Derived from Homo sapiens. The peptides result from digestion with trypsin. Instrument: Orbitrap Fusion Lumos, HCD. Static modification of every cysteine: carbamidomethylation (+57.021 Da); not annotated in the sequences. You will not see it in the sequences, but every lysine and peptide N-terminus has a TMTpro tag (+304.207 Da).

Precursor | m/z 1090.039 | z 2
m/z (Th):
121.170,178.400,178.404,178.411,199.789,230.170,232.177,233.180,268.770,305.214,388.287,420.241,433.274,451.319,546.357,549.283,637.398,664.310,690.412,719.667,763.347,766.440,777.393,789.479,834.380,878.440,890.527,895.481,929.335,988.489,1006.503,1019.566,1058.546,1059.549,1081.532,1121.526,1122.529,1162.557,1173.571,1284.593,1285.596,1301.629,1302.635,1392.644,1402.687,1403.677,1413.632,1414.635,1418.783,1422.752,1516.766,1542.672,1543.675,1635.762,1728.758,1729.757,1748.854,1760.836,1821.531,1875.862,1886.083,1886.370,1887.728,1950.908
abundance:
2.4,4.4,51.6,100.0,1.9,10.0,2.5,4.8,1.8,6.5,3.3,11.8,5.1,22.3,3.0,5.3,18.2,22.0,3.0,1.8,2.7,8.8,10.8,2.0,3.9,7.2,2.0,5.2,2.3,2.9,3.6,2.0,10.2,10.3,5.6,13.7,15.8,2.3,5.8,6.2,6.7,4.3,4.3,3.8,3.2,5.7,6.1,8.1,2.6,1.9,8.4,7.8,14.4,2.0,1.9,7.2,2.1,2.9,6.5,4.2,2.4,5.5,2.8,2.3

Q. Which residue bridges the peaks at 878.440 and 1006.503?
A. A difference of 128.063 is observed; it matches glutamine (Q), residue mass 128.059.

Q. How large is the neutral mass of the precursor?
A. 2178.063 Da, i.e. (m/z − 1.00728) × 2.

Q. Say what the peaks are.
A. 451.319 [y1 +K], 637.398 [y2 +W], 766.440 [y3 +E], 895.481 [y4 +E], 1058.546 [y5 +Y], 1173.571 [y6 +D], 1301.629 [y7 +Q], 1402.687 [y8 +T], 420.241 [b1 +D], 549.283 [b2 +E], 664.310 [b3 +D], 777.393 [b4 +L], 878.440 [b5 +T], 1006.503 [b6 +Q], 1121.526 [b7 +D], 1284.593 [b8 +Y], 1413.632 [b9 +E], 1542.672 [b10 +E], 1728.758 [b11 +W], 988.489 [b6-H2O], 1081.532 [p-NH3^2], 305.214 [intact tag], 1059.549 [y5 isotope], 1122.529 [b7 isotope], 1285.596 [b8 isotope], 1302.635 [y7 isotope], 1414.635 [b9 isotope], 1543.675 [b10 isotope]

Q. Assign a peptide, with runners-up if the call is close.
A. DEDLTQDYEEWK - 0.99

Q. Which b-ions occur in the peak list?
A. b1, b2, b3, b4, b5, b6, b7, b8, b9, b10 and b11.

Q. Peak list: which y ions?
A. y1, y2, y3, y4, y5, y6, y7 and y8.

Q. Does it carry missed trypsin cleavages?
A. Zero.

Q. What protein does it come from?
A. Origin recognition complex subunit 6 (ORC6, Q9Y5N6), residues 225 to 236.